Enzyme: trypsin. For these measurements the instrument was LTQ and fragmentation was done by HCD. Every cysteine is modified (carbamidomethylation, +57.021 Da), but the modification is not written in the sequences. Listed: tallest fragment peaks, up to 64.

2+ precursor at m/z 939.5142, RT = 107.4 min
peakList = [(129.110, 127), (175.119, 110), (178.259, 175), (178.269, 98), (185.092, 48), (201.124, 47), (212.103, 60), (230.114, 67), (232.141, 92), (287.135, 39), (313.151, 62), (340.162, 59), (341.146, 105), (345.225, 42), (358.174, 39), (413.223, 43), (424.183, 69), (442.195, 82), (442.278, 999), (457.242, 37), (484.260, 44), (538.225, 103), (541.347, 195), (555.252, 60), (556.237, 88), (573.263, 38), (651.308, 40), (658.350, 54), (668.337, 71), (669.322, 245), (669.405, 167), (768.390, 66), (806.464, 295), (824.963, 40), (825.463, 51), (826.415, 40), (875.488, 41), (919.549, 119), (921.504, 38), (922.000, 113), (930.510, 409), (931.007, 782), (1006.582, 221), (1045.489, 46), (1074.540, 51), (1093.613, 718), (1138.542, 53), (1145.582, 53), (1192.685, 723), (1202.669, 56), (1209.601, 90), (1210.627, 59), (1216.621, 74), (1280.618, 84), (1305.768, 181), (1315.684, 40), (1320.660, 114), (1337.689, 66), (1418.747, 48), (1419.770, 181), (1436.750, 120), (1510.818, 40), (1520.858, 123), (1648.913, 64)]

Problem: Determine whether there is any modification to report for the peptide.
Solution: The answer is no.

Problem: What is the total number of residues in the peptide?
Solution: Length: 18 residues.

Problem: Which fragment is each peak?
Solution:
y1	175.119
y2	232.141
y3	345.225
y4	442.278
y5	541.347
y6	669.405
y7	806.464
y8	919.549
y9	1006.582
y10	1093.613
y11	1192.685
y12	1305.768
y14	1520.858
y16	1648.913
y16^2	824.963
y17^2	875.488
b2	230.114
b3	287.135
b4	358.174
b6	573.263
b13	1337.689
b14	1436.750
b2-H2O	212.103
b4-H2O	340.162
b4-NH3	341.146
b5-NH3	442.195
b6-H2O	555.252
b6-NH3	556.237
b7-H2O	668.337
b7-NH3	669.322
b8-NH3	768.390
b13-NH3	1320.660
b14-H2O	1418.747
p-H2O^2	930.510
p-NH3^2	931.007
int SL	201.124
y16^2 iso1	825.463

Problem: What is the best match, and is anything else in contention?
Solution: QTGATNIVSSLHQVPIGR
Chance of being right: 0.99

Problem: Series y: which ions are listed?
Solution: y1, y2, y3, y4, y5, y6, y7, y8, y9, y10, y11, y12, y14, y16 and y17.

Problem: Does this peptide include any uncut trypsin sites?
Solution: Missed sites: 0.